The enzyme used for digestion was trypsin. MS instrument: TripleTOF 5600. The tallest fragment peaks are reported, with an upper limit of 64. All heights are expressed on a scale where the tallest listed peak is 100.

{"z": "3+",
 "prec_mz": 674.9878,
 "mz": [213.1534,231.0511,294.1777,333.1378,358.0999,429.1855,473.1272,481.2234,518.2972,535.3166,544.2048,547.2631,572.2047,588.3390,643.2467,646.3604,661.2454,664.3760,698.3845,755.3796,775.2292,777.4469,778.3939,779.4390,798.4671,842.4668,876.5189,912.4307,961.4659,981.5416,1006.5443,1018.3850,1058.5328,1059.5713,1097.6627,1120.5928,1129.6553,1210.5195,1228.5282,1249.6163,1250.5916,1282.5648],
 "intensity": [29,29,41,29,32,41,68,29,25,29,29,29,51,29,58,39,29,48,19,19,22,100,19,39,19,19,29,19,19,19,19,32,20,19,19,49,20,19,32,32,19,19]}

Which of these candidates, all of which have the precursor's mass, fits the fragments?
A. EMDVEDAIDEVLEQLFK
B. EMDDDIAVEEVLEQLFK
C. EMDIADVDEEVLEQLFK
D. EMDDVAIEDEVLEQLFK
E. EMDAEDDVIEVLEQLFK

Choice D, EMDDVAIEDEVLEQLFK.

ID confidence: 99%
Fragment matches: 294.1777: y2, 358.0999: b3-18, 473.1272: b4-18, 518.2972: y4-17, 535.3166: y4, 572.2047: b5-18, 643.2467: b6-18, 646.3604: y5-18, 661.2454: b6, 664.3760: y5, 777.4469: y6, 876.5189: y7, 1018.3850: b9, 1120.5928: y9, 1228.5282: b11-18, 1249.6163: y10